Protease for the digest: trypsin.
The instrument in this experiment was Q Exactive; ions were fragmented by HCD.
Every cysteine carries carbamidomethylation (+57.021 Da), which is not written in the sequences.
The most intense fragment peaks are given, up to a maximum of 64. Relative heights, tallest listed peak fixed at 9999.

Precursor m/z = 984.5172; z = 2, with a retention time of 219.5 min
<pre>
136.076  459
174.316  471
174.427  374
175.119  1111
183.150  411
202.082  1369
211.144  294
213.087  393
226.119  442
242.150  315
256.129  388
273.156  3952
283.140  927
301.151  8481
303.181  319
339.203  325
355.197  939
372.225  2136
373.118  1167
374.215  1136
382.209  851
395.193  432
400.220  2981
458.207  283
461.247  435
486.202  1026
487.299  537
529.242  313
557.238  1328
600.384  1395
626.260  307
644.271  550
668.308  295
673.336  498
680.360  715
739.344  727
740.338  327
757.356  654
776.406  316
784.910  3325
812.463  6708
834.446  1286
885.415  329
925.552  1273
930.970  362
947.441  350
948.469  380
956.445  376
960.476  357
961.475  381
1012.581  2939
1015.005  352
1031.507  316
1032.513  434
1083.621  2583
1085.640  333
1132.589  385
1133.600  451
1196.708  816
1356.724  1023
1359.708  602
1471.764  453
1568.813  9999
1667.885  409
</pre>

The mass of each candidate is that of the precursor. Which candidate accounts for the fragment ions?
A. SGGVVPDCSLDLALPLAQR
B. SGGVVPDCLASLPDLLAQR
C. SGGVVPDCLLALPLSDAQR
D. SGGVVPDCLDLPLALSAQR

Option B. The counts of b and y ions that match are 14 for A, 21 for B, 15 for C and 16 for D.

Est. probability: 0.99
Annotated peaks:
- 175.119: y1
- 183.150: int LP-CO
- 202.082: b3
- 211.144: int LP
- 213.087: int PD
- 273.156: a4
- 283.140: b4-H2O
- 301.151: b4
- 303.181: y2
- 372.225: a5
- 373.118: int PDC
- 374.215: y3
- 382.209: b5-H2O
- 400.220: b5
- 486.202: int PDCL
- 487.299: y4
- 557.238: int PDCLA
- 600.384: y5
- 644.271: int PDCLAS
- 784.910: y14(2+)
- 812.463: y7
- 834.446: y15(2+)
- 885.415: b9
- 925.552: y8
- 956.445: b10
- 1012.581: y9
- 1083.621: y10
- 1196.708: y11
- 1356.724: y12
- 1471.764: y13
- 1568.813: y14
- 1667.885: y15